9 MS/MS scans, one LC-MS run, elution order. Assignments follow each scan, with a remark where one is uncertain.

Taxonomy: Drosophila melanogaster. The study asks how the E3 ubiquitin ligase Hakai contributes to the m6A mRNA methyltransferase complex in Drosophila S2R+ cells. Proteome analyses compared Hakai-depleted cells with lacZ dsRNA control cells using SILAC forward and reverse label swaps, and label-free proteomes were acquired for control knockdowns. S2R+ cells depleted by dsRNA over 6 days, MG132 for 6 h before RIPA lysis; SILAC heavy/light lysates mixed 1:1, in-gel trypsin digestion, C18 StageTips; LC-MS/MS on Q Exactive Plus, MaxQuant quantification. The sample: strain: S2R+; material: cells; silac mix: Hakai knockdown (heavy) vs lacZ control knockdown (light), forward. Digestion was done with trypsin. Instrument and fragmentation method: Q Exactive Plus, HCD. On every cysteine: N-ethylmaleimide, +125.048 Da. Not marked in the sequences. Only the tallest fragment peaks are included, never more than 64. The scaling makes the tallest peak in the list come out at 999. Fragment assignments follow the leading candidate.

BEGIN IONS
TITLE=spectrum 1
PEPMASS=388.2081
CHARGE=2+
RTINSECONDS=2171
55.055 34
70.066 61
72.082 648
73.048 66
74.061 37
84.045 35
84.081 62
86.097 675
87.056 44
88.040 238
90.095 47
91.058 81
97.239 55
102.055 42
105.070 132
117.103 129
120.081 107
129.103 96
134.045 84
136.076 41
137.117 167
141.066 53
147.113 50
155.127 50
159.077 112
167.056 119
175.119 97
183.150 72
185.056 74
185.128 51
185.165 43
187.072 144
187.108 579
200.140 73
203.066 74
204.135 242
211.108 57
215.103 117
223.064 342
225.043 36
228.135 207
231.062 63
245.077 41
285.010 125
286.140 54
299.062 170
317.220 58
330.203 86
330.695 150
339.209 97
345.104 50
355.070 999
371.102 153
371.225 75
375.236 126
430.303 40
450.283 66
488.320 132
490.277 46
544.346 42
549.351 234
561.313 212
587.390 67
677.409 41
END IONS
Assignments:
y1: 155.127
y4: 490.277
y5: 561.313
y6 2+: 330.695
b2: 215.103
b3: 286.140
y1-H2O: 137.117
a1: 88.040
a2: 187.108
imm. V: 72.082
imm. T: 74.061
imm. F: 120.081
Best hit: DVASTFK[Label:13C(6)15N(2)]
Certainty: tentative, 40%

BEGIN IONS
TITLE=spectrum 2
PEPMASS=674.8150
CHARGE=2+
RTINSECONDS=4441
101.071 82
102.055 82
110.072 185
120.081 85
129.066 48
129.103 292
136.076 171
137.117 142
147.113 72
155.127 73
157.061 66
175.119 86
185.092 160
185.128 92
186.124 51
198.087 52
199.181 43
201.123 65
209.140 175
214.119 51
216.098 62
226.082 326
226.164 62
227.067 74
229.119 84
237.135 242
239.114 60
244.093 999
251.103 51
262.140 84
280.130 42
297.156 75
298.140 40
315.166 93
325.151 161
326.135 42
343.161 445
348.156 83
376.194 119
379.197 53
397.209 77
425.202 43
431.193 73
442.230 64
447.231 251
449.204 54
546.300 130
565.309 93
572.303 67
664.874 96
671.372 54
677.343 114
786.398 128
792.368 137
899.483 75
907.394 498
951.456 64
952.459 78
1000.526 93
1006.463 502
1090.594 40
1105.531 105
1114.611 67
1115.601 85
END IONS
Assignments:
y1: 175.119
y3: 376.194
y4: 447.231
y5: 546.300
y6: 677.343
y7: 792.368
y8: 907.394
y9: 1006.463
y10: 1105.531
b2: 244.093
b3: 343.161
b4: 442.230
b2-H2O: 226.082
b2-NH3: 227.067
b3-H2O: 325.151
b3-NH3: 326.135
b4-NH3: 425.202
a1: 102.055
a2: 216.098
a3: 315.166
internal-NV-CO: 186.124
internal-NV: 214.119
Best hit: [Acetyl]-SNVVDDMVASNR
Certainty: fair, 75%

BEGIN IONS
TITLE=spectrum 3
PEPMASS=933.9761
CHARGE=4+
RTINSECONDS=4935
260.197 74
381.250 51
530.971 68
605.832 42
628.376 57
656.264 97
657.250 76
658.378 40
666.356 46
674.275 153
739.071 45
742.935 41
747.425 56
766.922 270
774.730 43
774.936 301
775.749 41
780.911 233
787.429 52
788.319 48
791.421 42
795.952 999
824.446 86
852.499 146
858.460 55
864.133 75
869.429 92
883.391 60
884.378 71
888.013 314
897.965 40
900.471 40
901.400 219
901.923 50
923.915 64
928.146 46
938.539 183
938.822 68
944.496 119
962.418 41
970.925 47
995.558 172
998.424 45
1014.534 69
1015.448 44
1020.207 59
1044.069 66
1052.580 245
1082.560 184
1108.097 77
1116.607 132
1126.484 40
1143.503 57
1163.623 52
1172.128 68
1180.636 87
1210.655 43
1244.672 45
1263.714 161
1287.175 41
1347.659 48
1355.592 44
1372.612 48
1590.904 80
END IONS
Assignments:
y2: 260.197
y5: 628.376
y10: 1082.560
y11: 1210.655
y11 2+: 605.832
y14 2+: 747.425
y15: 1590.904
y15 2+: 795.952
y15 3+: 530.971
y16 2+: 852.499
y17 2+: 888.013
y18 2+: 938.539
y19 2+: 995.558
y20 2+: 1052.580
y21 2+: 1116.607
y22 2+: 1180.636
y22 3+: 787.429
y23 2+: 1244.672
y26 3+: 944.496
y28 3+: 1020.207
b8: 674.275
b9: 788.319
b10: 901.400
b11: 1015.448
b12: 1143.503
b14: 1372.612
y20-NH3 2+: 1044.069
y21-NH3 2+: 1108.097
y22-NH3 2+: 1172.128
b8-H2O: 656.264
b8-NH3: 657.250
b10-H2O: 883.391
b10-NH3: 884.378
b11-NH3: 998.424
b12-NH3: 1126.484
b14-NH3: 1355.592
internal-IPAV: 381.250
Best hit: SGSGN[Deamidated]GNVNINQTQQQNNTAIPAVIKPQGGDRPDIK as its M+1 isotope
Certainty: fair, 80%
Other contenders: SGSGNGN[Deamidated]VNINQTQQQNNTAIPAVIKPQGGDRPDIK as its M+1 isotope [speculative, 10%]

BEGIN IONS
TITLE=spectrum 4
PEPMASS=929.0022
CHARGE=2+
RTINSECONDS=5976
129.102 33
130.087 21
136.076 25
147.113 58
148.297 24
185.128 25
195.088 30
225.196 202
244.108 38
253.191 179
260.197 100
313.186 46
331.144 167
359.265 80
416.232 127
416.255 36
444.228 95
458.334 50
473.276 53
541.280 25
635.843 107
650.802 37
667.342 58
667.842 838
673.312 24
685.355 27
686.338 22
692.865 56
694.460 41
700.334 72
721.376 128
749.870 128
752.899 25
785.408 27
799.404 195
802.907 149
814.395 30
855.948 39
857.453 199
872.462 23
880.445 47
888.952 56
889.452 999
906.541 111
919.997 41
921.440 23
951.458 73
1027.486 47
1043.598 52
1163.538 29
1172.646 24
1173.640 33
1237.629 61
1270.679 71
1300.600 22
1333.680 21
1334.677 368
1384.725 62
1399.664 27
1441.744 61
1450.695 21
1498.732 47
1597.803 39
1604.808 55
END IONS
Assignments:
y1: 147.113
y2: 260.197
y3: 359.265
y4: 458.334
y6: 694.460
y8: 906.541
y9: 1043.598
y10: 1172.646
y12: 1384.725
y12 2+: 692.865
y13: 1441.744
y13 2+: 721.376
y14: 1604.808
y14 2+: 802.907
b2: 253.191
b3: 416.255
b4: 473.276
b6: 685.355
b7: 814.395
b8: 951.458
b10: 1163.538
b11: 1300.600
b11 2+: 650.802
b12: 1399.664
b12 2+: 700.334
b13: 1498.732
b13 2+: 749.870
b14: 1597.803
b14 2+: 799.404
b15 2+: 855.948
y1-H2O: 129.102
y1-NH3: 130.087
b6-H2O: 667.342
a2: 225.196
parent-H2O 2+: 919.997
imm. Y: 136.076
y10 iso1: 1173.640
Best hit: [Delta:H(2)C(2)]-LLYGPDEHPDHVVVIK
Certainty: tentative, 50%

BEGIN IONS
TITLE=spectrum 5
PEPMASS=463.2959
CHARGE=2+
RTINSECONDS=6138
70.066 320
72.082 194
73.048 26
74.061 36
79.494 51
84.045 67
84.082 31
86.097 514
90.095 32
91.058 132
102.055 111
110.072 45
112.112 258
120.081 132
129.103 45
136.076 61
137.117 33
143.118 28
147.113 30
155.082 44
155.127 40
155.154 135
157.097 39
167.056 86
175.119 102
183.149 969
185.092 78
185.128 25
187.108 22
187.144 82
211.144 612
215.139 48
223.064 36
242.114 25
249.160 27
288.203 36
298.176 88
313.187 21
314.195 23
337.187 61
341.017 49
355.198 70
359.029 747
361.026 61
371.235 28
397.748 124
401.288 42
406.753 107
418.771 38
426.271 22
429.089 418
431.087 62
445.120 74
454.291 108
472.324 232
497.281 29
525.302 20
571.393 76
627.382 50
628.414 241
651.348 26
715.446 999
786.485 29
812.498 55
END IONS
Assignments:
y1: 175.119
y2: 288.203
y3: 401.288
y4: 472.324
y5: 571.393
y6: 628.414
y7: 715.446
y8: 786.485
b2: 211.144
b3: 298.176
b4: 355.198
b6: 525.302
b4-H2O: 337.187
a1: 112.112
a2: 183.149
parent-H2O 2+: 454.291
internal-GV-CO: 129.103
internal-GV: 157.097
internal-AL: 185.128
imm. V: 72.082
imm. L/I: 86.097
Best hit: [Delta:H(2)C(2)]-LASGVALLR
Certainty: fair, 75%

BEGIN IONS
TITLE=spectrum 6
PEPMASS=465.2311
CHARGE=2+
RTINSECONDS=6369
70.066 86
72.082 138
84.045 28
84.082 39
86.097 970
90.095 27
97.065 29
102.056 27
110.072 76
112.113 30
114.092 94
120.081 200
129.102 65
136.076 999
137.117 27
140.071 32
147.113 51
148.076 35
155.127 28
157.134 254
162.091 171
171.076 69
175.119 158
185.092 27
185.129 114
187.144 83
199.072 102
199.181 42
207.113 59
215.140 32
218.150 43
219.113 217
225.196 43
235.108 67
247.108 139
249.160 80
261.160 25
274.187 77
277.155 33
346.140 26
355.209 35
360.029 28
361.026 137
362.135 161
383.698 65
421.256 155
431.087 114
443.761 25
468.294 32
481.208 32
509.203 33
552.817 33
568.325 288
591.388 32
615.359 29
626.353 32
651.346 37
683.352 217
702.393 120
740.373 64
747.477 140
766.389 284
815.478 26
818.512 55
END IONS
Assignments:
y1: 175.119
y2: 274.187
y3: 421.256
y4: 568.325
y5: 683.352
y6: 740.373
b2: 247.108
b3: 362.135
b4: 509.203
a1: 162.091
a2: 219.113
a4: 481.208
imm. V: 72.082
imm. F: 120.081
imm. Y: 136.076
Best hit: [Delta:H(2)C(2)]-YGDFFVR
Certainty: fair, 80%

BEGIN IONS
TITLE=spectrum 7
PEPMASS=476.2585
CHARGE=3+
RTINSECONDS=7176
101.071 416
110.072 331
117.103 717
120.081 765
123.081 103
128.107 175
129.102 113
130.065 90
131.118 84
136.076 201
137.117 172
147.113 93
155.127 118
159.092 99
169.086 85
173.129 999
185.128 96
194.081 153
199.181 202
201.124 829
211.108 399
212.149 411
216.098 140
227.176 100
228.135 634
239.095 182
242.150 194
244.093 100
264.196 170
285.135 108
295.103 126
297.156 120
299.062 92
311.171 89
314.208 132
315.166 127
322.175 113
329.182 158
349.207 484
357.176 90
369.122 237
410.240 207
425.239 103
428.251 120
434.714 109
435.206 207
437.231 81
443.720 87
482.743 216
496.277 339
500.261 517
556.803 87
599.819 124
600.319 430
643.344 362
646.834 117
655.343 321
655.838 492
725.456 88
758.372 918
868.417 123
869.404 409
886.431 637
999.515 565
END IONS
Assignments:
y1: 155.127
y2: 212.149
y3: 349.207
y4: 496.277
y5: 643.344
y5 2+: 322.175
y6: 758.372
y7: 886.431
y7 2+: 443.720
y8: 999.515
y8 2+: 500.261
y9 2+: 556.803
y10 2+: 600.319
b2: 228.135
b3: 315.166
b4: 428.251
y1-H2O: 137.117
y7-H2O: 868.417
y7-NH3: 869.404
y7-H2O 2+: 434.714
y7-NH3 2+: 435.206
y11-H2O 2+: 655.343
y11-NH3 2+: 655.838
b2-NH3: 211.108
b3-H2O: 297.156
b4-H2O: 410.240
internal-SL-CO: 173.129
internal-LL-CO: 199.181
internal-SL: 201.124
internal-QS: 216.098
internal-LL: 227.176
internal-LQ: 242.150
internal-QD: 244.093
internal-FH: 285.135
internal-QSL-H2O: 311.171
internal-SLL: 314.208
internal-QSL: 329.182
internal-LQD: 357.176
imm. Q: 101.071
imm. H: 110.072
imm. F: 120.081
Best hit: VQSLLQDFFHGK[Label:13C(6)15N(2)]
Certainty: firm, 99%
Precursor mass error: +2.9 ppm | Cleavages seen: 10 of 11 | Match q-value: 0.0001 | Order taken from the database: V1-Q2

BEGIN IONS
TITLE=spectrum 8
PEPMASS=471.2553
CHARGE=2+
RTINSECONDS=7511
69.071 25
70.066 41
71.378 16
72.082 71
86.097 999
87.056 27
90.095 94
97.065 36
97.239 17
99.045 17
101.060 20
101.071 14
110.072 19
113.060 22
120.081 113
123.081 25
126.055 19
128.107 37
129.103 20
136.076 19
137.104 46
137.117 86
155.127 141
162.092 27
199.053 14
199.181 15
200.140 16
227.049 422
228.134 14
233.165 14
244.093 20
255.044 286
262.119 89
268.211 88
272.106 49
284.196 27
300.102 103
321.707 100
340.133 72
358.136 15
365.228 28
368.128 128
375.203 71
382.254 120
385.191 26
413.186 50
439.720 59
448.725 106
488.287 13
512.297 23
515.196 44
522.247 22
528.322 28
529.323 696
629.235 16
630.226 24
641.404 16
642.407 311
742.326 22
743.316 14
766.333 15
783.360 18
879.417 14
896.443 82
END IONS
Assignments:
y1: 155.127
y2: 268.211
y3: 382.254
y4: 529.323
y5: 642.407
y5 2+: 321.707
b2: 300.102
b3: 413.186
y1-H2O: 137.117
y3-NH3: 365.228
y4-NH3: 512.297
a2: 272.106
a3: 385.191
internal-NI-CO: 200.140
internal-NI: 228.134
internal-FN: 262.119
internal-IFN: 375.203
internal-IFNI: 488.287
imm. L/I: 86.097
imm. N: 87.056
imm. F: 120.081
Best hit: CAIFNIK[Label:13C(6)15N(2)]
Certainty: firm, 98%
Precursor mass error: +3.0 ppm | Cleavages seen: 5 of 6 | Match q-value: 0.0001 | Protein: Periodic tryptophan protein 1 homolog (nclb, A1Z8D0) | Order taken from the database: C1-A2

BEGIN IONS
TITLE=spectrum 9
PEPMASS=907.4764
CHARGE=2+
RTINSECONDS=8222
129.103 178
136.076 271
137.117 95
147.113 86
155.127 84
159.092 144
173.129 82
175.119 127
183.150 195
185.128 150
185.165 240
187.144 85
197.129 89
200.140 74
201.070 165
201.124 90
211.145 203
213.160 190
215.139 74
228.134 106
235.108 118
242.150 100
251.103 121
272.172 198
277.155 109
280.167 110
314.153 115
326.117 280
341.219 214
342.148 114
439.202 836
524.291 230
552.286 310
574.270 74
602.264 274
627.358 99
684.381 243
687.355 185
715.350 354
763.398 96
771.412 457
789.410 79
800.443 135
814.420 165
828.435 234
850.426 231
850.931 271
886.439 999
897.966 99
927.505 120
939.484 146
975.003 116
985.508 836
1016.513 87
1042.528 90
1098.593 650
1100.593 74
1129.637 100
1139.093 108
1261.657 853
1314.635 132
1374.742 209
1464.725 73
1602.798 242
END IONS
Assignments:
y1: 175.119
y2: 272.172
y6: 627.358
y7: 684.381
y8: 771.412
y9: 886.439
y10: 985.508
y11: 1098.593
y12: 1261.657
y13: 1374.742
y14: 1602.798
y15 2+: 850.426
b2: 211.145
b3: 439.202
b4: 552.286
b5: 715.350
b6: 828.435
b7: 927.505
b8: 1042.528
b12: 1314.635
a2: 183.150
a4: 524.291
a5: 687.355
a6: 800.443
parent-H2O 2+: 897.966
internal-LV-CO: 185.165
internal-NL-CO: 200.140
internal-LV: 213.160
internal-NL: 228.134
internal-IY: 277.155
internal-CI-CO: 314.153
internal-PC: 326.117
internal-CI: 342.148
internal-PCIY: 602.264
internal-PCIYLV: 814.420
imm. Y: 136.076
y15 2+ iso1: 850.931
Best hit: LPCIYLVDSGGANLPR as its M+1 isotope
Certainty: firm, 99%
Cleavages seen: 13 of 15 | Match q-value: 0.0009 | Protein: Probable methylcrotonoyl-CoA carboxylase beta chain, mitochondrial (Mccc2, Q9V9A7) | Order taken from the database: G11-A12, N13-L14